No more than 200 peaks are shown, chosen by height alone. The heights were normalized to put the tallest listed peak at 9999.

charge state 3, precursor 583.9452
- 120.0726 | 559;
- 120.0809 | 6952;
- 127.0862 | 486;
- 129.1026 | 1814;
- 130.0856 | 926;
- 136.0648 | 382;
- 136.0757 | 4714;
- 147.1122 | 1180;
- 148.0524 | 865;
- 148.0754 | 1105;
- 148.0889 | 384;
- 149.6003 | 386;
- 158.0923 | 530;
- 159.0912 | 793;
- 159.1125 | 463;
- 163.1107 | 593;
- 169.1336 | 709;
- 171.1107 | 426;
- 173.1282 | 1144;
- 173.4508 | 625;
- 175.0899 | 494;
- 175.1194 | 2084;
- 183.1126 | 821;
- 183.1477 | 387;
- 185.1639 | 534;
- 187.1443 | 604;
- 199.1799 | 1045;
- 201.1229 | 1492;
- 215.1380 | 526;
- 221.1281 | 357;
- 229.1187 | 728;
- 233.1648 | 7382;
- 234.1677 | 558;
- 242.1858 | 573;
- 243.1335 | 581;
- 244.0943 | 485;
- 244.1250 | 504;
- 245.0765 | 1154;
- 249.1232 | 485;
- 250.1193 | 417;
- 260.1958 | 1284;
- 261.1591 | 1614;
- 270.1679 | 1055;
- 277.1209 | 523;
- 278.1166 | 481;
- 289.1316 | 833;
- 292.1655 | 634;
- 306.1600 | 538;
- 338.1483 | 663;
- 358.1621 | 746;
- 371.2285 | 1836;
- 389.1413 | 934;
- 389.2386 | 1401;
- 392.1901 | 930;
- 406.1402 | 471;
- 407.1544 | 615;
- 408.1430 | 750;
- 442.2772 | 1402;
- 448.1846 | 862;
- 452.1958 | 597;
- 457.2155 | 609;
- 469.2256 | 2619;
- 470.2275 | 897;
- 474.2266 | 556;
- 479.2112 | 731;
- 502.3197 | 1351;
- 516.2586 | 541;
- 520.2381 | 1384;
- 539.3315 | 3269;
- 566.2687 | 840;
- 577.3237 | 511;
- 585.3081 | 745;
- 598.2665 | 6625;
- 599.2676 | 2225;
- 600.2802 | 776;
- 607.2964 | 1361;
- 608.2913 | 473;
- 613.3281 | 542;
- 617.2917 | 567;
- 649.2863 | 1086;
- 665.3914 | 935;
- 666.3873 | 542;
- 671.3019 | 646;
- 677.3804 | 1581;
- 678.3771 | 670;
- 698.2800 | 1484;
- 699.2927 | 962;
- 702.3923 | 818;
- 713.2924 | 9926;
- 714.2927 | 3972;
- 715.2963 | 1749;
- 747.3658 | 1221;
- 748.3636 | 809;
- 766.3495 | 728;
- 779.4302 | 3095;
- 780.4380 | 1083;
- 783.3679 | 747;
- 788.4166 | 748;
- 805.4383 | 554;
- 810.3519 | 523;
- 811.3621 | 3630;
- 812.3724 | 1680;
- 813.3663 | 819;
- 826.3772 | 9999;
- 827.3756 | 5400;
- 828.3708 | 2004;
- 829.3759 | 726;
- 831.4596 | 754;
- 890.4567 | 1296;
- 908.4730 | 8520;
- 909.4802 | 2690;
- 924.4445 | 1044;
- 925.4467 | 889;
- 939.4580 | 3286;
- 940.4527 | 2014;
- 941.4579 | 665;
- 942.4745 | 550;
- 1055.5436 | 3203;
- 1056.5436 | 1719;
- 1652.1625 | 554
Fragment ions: {"175.1194": "y1 +R", "306.1600": "y2 +M", "469.2256": "y3 +Y", "598.2665": "y4 +E", "713.2924": "y5 +D", "826.3772": "y6 +L", "939.4580": "y7 +I", "448.1846": "b3 +[+57.0215]-M[+15.9949]KD", "698.2800": "b5 +SY", "811.3621": "b6 +L", "924.4445": "b7 +I", "158.0923": "y1-17", "289.1316": "y2-17", "452.1958": "y3-17", "747.3658": "b6-64", "783.3679": "a6", "358.1621": "internal-LDE", "408.1430": "internal-DEY", "479.2112": "internal-DSYL", "136.0757": "imm(Y)", "470.2275": "y3 M+1", "599.2676": "y4 M+1", "714.2927": "y5 M+1", "715.2963": "y5 M+2", "748.3636": "b6-64 M+1", "812.3724": "b6 M+1", "827.3756": "y6 M+1", "925.4467": "b7 M+1"}
Match: [+57.0215]-M[+15.9949]KDSYLILDEYMR
Reliability: favoured

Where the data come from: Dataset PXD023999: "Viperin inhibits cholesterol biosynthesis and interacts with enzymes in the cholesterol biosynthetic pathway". The sample derives from Homo sapiens. Cleavage enzyme: trypsin. Fragmentation: HCD; instrument: Orbitrap Fusion.